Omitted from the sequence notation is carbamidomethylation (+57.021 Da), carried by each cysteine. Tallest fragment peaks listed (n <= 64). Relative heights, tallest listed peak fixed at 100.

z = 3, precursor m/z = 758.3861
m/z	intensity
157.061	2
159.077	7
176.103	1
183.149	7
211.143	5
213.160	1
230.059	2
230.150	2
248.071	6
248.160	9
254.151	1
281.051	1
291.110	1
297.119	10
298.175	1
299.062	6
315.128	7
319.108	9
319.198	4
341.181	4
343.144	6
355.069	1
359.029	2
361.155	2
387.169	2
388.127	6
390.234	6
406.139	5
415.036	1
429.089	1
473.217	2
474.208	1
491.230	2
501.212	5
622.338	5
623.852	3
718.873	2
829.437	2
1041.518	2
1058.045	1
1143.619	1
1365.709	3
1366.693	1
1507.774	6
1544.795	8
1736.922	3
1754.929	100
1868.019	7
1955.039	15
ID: SACSLPISVDTPRAEVAEAATK [90%]
Formula: C95H161N27O35S
Precursor mass error: -0.2 ppm
Share of listed intensity explained: 78%
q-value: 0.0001
From protein: Putative dihydropteroate synthase (NVIE_023420, A0A060HSZ1)
Observed mass: 2272.136 Da
Labelled peaks:
157.061	2	?
159.077	7	b2
176.103	1	?
183.149	7	internal-LP-CO
211.143	5	internal-LP
213.160	1	?
230.059	2	internal-CS-H2O
230.150	2	y2-H2O
248.071	6	internal-CS
248.160	9	y2
254.151	1	?
281.051	1	?
291.110	1	a3
297.119	10	?
298.175	1	internal-SLP
299.062	6	?
315.128	7	?
319.108	9	b3
319.198	4	y3
341.181	4	?
343.144	6	internal-CSL-H2O
355.069	1	?
359.029	2	?
361.155	2	internal-CSL
387.169	2	?
388.127	6	b4-H2O
390.234	6	y4
406.139	5	b4
415.036	1	?
429.089	1	?
473.217	2	?
474.208	1	?
491.230	2	?
501.212	5	b5-H2O
622.338	5	y12²⁺
623.852	3	?
718.873	2	?
829.437	2	y16²⁺
1041.518	2	?
1058.045	1	y20²⁺
1143.619	1	?
1365.709	3	?
1366.693	1	b13-H2O
1507.774	6	?
1544.795	8	y15
1736.922	3	y17-H2O
1754.929	100	y17
1868.019	7	y18
1955.039	15	y19

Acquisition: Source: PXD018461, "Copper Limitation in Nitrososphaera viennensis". The analysed material came from Nitrososphaera viennensis EN76. Sample conditions: strain: EN76; material: cells; treatment: copper limitation (TETA chelator); time: 13 days; extract: TRIzol protein extract. The protease here was trypsin. MS/MS acquired on Q Exactive Plus. Processing: isotope clusters collapsed and converted to charge 1; other peaks left as measured.